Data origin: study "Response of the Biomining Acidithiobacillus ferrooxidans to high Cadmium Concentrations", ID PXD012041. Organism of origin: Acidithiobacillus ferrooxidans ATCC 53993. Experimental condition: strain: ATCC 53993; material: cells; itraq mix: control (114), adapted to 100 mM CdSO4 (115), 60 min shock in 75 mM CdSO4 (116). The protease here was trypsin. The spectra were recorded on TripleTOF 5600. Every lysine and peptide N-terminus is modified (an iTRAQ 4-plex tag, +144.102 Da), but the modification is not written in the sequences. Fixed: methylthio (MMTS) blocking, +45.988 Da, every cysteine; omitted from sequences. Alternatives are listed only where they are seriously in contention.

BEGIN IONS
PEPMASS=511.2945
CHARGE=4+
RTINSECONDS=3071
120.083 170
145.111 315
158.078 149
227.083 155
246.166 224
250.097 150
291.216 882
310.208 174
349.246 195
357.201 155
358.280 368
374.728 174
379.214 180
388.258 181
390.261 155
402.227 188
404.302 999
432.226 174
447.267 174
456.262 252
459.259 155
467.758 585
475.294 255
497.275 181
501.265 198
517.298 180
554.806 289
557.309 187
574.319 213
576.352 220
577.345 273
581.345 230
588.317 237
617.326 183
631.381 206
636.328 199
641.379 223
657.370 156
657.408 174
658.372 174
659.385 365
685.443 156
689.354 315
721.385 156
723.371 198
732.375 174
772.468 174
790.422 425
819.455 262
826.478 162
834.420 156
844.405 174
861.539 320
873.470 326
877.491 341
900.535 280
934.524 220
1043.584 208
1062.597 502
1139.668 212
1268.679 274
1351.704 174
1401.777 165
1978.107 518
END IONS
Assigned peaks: 291.216: y(1) +K | 404.302: y(2) +L | 576.352: y(4) +GD | 310.208: b(3)^2 +TKT | 374.728: b(4)^2 +E | 934.524: b(6) +AD | 467.758: b(6)^2 | 659.385: y(5)-CH4SO | 772.468: y(6)-CH4SO | 819.455: y(6)-NH3 | 588.317: internal EADK | 145.111: whole tag
Likeliest peptide: TKTEADKIM[+15.9949]GDLK
Estimated probability: 99%
Alternative assignments: n/a
Modifications: oxidation on M9
Molecular formula: C77[13C]12H156N20[15N]4O27S
Calculated mass: 2041.1576 Da
Precursor mass error: -4.3 ppm
Backbone bonds with an ion: 6 of 12
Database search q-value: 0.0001
Source protein: peptidylprolyl isomerase (DN052_05660, A0A2W1K680)
Location: 138-150
Taxon: Acidithiobacillus ferrooxidans
Neutral mass: 2041.149 Da
Order not shown by the fragments: T1-T3, A5-D6, K7-M9, G10-D11